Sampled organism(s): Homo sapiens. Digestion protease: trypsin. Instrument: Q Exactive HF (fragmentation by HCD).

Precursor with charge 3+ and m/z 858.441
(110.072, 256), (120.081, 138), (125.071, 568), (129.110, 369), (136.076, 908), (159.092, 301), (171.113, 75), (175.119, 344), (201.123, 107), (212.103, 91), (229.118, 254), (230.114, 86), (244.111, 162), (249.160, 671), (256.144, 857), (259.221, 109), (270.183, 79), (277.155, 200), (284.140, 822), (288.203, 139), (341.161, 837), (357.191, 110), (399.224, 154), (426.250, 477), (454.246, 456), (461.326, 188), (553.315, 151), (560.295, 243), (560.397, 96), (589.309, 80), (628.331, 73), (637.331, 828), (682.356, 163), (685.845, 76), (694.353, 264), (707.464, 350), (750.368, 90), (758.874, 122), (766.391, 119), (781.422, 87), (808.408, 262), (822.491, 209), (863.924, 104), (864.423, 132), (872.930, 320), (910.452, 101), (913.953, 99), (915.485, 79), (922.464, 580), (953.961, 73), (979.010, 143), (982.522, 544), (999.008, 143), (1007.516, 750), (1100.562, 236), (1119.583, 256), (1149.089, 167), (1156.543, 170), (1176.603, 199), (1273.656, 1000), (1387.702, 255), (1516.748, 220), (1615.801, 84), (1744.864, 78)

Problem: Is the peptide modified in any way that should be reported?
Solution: Yep: carbamidomethylation on C15.

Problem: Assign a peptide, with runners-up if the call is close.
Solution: LYPWGIVEVENQAHC[+57.0215]DFVKLR
Match probability: 99%

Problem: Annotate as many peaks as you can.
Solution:
| m/z | ion |
|---|---|
| 110.072 | imm. H |
| 120.081 | imm. F |
| 136.076 | imm. Y |
| 159.092 | imm. W |
| 171.113 | GI internal |
| 175.119 | y1 |
| 201.123 | VE-CO internal |
| 229.118 | VE internal |
| 244.111 | WG internal |
| 249.160 | a2 |
| 256.144 | PW-CO internal |
| 270.183 | GIV internal |
| 277.155 | b2 |
| 284.140 | PW internal |
| 288.203 | y2 |
| 341.161 | PWG internal |
| 399.224 | GIVE internal |
| 454.246 | PWGI internal |
| 553.315 | PWGIV internal |
| 560.295 | b4 |
| 628.331 | y10-H2O++ |
| 637.331 | y10++ |
| 682.356 | PWGIVE internal |
| 685.845 | y11-NH3++ |
| 694.353 | y11++ |
| 750.368 | y12-NH3++ |
| 758.874 | y12++ |
| 766.391 | y19+++ |
| 808.408 | y13++ |
| 863.924 | y14-H2O++ |
| 864.423 | y14-NH3++ |
| 872.930 | y14++ |
| 913.953 | y15-NH3++ |
| 922.464 | y15++ |
| 979.010 | y16++ |
| 999.008 | y17-NH3++ |
| 1007.516 | y17++ |
| 1100.562 | y18++ |
| 1149.089 | y19++ |
| 1273.656 | y10 |
| 1387.702 | y11 |
| 1516.748 | y12 |
| 1615.801 | y13 |
| 1744.864 | y14 |